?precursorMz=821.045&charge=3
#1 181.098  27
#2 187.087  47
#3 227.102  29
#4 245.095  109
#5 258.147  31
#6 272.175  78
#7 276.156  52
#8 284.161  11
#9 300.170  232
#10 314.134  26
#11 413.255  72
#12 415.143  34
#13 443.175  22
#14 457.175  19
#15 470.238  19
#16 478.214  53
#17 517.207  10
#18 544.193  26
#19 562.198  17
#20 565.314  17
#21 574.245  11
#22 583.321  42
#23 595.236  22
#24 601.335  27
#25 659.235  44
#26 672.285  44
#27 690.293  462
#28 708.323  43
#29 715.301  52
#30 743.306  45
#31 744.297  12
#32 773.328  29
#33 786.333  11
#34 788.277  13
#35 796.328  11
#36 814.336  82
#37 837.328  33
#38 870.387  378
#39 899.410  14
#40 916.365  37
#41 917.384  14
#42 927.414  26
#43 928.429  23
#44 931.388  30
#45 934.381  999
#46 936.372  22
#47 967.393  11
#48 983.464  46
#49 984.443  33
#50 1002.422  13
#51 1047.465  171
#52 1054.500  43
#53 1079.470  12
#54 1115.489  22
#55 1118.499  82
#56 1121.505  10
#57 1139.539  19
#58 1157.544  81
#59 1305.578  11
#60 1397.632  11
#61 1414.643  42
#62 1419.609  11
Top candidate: LWLSTPESEGGWALPM[+15.9949]PDSDEK [99%]
Mods: oxidation on M16
Monoisotopic mass: 2460.1155 Da
Share of listed intensity explained: 82%
Source protein: TauD/TfdA-like domain-containing protein (SMACR_02737, A0A8S9A6P8)
Protein positions: 364-385
Taxon: Sordaria macrospora
Peaks accounted for: 187.09 y3-H2O^2+; 227.10 int PE; 245.10 int PM[+15.9949]; 258.15 y2-H2O; 272.18 a2; 276.16 y2; 300.17 b2; 314.13 int PES; 413.26 b3; 415.14 int PDSD; 443.18 int PESE; 457.18 int PM[+15.9949]PD; 478.21 y4; 583.32 b5-H2O; 601.34 b5; 659.24 int PM[+15.9949]PDSD; 672.29 y6-H2O; 690.29 y6; 773.33 y7-CH4SO; 837.33 y7; 870.39 y8-CH4SO; 916.37 y8-H2O; 934.38 y8; 983.46 y9-CH4SO; 1047.47 y9; 1054.50 y10-CH4SO; 1118.50 y10; 1139.54 b11-H2O; 1157.54 b11

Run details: Species: Sordaria macrospora. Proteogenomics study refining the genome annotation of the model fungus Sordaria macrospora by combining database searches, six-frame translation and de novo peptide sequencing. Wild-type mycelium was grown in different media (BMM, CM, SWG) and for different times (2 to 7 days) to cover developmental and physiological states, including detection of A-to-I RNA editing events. Sample details: strain: R19027 (wild type); genotype: wild type; genome: PRJNA391581; material: mycelium; time: 7 days; medium: BMM liquid medium; method: trypsin digestion, pH 8. The protease here was trypsin.